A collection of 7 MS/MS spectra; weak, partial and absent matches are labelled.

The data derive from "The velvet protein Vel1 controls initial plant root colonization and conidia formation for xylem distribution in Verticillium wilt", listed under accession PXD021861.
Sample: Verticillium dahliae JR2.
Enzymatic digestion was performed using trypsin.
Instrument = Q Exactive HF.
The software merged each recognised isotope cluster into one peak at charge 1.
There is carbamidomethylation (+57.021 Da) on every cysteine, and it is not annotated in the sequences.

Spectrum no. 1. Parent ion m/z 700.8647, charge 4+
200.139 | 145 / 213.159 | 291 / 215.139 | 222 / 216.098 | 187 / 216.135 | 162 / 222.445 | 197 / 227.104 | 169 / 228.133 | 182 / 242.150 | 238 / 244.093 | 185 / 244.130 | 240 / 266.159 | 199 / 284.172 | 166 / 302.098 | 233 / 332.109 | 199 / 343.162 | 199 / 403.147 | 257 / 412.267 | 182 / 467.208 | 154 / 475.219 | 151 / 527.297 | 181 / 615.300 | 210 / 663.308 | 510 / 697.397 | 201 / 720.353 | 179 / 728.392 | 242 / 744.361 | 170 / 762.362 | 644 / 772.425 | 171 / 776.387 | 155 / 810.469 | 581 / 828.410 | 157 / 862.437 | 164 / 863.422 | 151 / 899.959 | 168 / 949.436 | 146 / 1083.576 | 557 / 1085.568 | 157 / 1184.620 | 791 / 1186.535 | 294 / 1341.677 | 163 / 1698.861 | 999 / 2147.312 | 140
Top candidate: IVTDDAFLQVDQSAITGESLAVDKHK
Match confidence: 90%
Labelled peaks: 200.139 int(QV-CO), 213.159 b2+, 215.139 int(IT), 216.098 int(QS), 216.135 int(DK-CO), 228.133 int(QV), 242.150 int(LQ), 244.093 int(DQ), 244.130 int(DK), 266.159 y2-H2O+, 284.172 y2+, 302.098 int(DDA), 332.109 int(TDD), 343.162 int(QVD), 403.147 int(TDDA), 412.267 y3+, 527.297 y4+, 615.300 b6+, 697.397 y6+, 728.392 y14++, 744.361 b7-H2O+, 762.362 b7+, 810.469 y7+, 863.422 y24+++, 1083.576 y10+, 1085.568 b10-NH3+, 1184.620 y11+, 1698.861 y16+

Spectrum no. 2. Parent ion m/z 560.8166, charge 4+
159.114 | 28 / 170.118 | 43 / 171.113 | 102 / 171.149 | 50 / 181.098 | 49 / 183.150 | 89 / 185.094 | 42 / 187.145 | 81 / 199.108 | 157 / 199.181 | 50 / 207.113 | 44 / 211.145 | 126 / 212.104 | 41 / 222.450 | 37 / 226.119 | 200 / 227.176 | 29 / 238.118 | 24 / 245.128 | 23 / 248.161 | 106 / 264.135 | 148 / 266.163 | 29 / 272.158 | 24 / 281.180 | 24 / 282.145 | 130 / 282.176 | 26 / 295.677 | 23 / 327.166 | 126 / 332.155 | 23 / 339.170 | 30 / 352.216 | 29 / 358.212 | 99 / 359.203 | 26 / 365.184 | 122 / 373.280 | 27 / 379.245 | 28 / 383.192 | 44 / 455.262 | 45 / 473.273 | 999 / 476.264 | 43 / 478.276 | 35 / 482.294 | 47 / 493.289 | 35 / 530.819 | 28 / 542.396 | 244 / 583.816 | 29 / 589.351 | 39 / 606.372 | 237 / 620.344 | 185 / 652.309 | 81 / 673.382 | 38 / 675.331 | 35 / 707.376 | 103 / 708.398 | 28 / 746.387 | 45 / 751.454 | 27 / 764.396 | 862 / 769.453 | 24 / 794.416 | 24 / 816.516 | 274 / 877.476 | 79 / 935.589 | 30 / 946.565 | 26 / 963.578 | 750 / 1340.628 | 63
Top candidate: KHLNLPLFPTTTIGSFPQTK
Match confidence: 99%
Labelled peaks: 171.113 int(IG), 181.098 int(PT-H2O), 183.150 int(LP-CO), 199.108 int(PT), 211.145 int(LP), 226.119 int(PQ), 245.128 int(FP), 248.161 y2+, 266.163 b2+, 327.166 int(PQT), 352.216 b6++, 358.212 y3-H2O+, 379.245 b3+, 455.262 b12+++, 473.273 y4+, 476.264 b4-NH3+, 478.276 int(HLNL), 482.294 b8++, 493.289 b4+, 530.819 b9++, 589.351 b5-NH3+, 606.372 b5+, 620.344 y5+, 673.382 b12-H2O++, 707.376 y6+, 746.387 y7-H2O+, 764.396 y7+, 816.516 b7+, 877.476 y8+, 935.589 a8+, 946.565 b8-NH3+, 963.578 b8+

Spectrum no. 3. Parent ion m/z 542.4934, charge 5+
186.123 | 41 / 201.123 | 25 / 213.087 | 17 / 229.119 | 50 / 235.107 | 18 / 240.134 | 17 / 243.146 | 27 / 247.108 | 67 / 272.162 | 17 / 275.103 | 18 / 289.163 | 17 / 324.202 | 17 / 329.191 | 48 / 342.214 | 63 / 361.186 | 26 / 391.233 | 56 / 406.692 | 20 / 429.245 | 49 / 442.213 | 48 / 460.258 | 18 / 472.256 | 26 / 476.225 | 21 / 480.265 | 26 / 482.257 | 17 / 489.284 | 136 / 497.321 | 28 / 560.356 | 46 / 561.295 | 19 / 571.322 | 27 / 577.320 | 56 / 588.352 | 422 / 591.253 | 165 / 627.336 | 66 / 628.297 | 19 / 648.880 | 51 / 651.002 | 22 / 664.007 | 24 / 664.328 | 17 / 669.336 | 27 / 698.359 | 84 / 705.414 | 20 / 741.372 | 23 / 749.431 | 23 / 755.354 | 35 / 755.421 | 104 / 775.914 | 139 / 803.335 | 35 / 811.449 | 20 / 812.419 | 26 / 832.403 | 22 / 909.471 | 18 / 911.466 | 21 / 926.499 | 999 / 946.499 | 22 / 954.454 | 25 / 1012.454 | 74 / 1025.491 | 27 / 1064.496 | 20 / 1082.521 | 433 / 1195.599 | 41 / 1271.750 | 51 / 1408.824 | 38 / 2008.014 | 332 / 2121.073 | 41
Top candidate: KNVFVIGATNRPEQLDPALCRPGR
Match confidence: 90%
Labelled peaks: 201.123 int(LD-CO), 213.087 int(DP), 229.119 int(LD), 243.146 b2+, 324.202 b3-H2O+, 329.191 y3+, 342.214 b3+, 361.186 int(NVF), 442.213 int(PALC), 460.258 int(NVFV), 472.256 b4-NH3+, 489.284 b4+, 560.356 a5+, 571.322 b5-NH3+, 588.352 b5+, 627.336 b17+++, 628.297 y5-NH3+, 651.002 y17+++, 741.372 y6-NH3+, 812.419 y7-NH3+, 909.471 y8-NH3+, 926.499 y8+, 2008.014 y18+, 2121.073 y19+

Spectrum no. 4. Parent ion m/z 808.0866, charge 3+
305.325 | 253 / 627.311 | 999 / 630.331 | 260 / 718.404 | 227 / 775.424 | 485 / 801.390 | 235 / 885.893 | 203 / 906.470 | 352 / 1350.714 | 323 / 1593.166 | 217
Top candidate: QTVLGMPPFVADFLMGGVSAAVSK
Match confidence: 60%
Labelled peaks: 627.311 int(PPFVAD), 630.331 b6+, 718.404 y8+, 775.424 y9+, 906.470 y10+

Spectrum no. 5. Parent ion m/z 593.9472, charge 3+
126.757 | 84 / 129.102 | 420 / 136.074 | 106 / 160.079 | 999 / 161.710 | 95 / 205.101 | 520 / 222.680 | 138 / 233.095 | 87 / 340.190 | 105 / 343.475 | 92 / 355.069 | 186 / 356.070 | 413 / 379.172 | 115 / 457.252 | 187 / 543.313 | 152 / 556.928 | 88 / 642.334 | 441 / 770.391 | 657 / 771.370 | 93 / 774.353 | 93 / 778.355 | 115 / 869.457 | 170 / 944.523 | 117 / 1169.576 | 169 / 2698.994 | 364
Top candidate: MTPSGHNWVQGQGAGPR
Match confidence: 90%
Labelled peaks: 205.101 a2+, 233.095 b2+, 379.172 int(PSGH), 457.252 y5+, 642.334 y7+, 770.391 y8+, 869.457 y9+, 1169.576 y11+

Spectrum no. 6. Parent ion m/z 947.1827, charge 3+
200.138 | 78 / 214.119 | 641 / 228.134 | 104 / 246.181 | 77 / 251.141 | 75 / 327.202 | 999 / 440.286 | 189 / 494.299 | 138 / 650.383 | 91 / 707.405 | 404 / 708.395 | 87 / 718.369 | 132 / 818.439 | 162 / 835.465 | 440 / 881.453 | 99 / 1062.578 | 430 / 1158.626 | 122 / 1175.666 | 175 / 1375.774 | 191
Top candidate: NVLIYDLGGGTFDVSLLNIQGGVFTVK
Match confidence: 90%
Labelled peaks: 200.138 int(LN-CO), 214.119 b2+, 228.134 int(LN), 246.181 y2+, 327.202 b3+, 440.286 b4+, 494.299 y4+, 650.383 y6+, 707.405 y7+, 718.369 b6+, 818.439 y8-NH3+, 835.465 y8+, 1062.578 y10+, 1175.666 y11+, 1375.774 y13+

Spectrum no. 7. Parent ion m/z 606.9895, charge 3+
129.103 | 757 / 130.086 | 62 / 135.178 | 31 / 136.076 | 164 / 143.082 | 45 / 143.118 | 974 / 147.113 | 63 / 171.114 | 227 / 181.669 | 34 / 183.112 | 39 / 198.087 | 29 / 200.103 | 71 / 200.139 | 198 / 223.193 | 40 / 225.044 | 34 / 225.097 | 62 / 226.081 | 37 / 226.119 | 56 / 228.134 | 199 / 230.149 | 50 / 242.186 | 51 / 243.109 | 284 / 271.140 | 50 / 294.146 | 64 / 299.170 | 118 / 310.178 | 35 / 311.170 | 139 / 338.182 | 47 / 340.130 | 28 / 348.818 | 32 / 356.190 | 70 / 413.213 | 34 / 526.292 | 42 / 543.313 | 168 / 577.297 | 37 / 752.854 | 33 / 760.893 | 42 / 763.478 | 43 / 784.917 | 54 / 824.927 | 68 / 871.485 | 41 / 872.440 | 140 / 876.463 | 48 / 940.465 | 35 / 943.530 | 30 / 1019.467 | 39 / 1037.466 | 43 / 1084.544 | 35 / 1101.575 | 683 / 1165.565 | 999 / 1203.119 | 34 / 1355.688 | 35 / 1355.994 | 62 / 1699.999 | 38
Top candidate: AVQNIKPQVDRFEM[Oxidation]K
Match confidence: 99%
Labelled peaks: 129.103 y1-H2O+, 130.086 y1-NH3+, 143.118 a2+, 147.113 y1+, 171.114 b2+, 230.149 y2-CH4SO+, 294.146 y2+, 299.170 b3+, 356.190 int(QNI), 413.213 b4+, 526.292 b5+, 760.893 y12++, 824.927 y13++, 940.465 y7+, 1165.565 y9+